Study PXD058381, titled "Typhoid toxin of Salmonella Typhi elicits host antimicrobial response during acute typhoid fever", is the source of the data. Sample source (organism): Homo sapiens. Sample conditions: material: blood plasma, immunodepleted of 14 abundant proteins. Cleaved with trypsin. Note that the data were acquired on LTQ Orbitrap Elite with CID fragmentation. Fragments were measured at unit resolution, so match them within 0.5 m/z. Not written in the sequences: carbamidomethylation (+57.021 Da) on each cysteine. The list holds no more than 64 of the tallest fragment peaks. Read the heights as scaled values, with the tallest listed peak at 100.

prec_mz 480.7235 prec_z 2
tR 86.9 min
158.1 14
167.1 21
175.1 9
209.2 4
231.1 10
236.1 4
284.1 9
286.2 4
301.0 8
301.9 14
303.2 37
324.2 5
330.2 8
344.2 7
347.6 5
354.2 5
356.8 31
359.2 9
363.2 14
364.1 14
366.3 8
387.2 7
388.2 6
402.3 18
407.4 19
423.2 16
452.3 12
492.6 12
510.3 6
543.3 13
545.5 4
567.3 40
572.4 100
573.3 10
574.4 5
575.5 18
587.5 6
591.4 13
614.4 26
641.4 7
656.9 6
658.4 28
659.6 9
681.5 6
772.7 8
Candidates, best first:
1. DDASPGDKR - very strong, 99%
Chemical formula: C37H61N13O17 | Bond coverage: 7 of 8 | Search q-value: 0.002 | Residues whose order the peaks leave open: P5-G6
Fragment assignments:
- 572.4: y5
- 303.2: y2
- 356.8: y7-H2O(2+)
- 658.4: b7
- 423.2: y8(2+)
- 301.9: b3
- 158.1: y1-NH3
- 543.3: b6
- 231.1: b2
- 573.3: y5 M+1
- 175.1: y1
- 284.1: b3-H2O
- 330.2: y6(2+)
- 641.4: y6-H2O
- 286.2: y2-NH3